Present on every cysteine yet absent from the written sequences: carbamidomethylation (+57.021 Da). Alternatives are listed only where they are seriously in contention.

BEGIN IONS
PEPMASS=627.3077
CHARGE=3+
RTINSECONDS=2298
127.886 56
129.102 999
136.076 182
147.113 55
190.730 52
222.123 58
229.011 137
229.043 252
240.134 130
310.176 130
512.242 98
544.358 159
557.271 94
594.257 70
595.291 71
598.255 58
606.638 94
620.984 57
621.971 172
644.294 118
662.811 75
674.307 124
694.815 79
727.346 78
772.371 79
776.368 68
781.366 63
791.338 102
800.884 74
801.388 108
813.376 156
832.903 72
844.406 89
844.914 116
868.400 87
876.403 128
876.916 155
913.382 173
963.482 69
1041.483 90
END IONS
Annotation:
  147.113 y1 +K
  310.176 y2 +Y
  913.382 y8
  1041.483 y9 +K
  694.815 y12++ +SM(ox)I
  776.368 y13++ +Y
  832.903 y14++ +L
  876.403 y15++ +S
  129.102 y1-H2O
  512.242 y9-H2O++
  844.406 y15-CH4SO++
  136.076 immonium Y
  844.914 y15-CH4SO++ M+1
Rank 1: KSLYSM(ox)IKNDTSGEYK (0.99)
Modifications: oxidation on M6
Formula: C81H130N20O29S
Matched intensity: 45%
Cleavages seen: 8 of 15
From protein: Annexin A6 (ANXA6, P08133)
Residues: 299-314
Order not shown by the fragments: S5-I7, N9-E14

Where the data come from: This one is from Homo sapiens. Experimental condition: material: frontal cortex; clinical group: Alzheimer's disease. Proteins were subjected to digestion with Lys-N. How were the spectra acquired? On Orbitrap Eclipse, using HCD.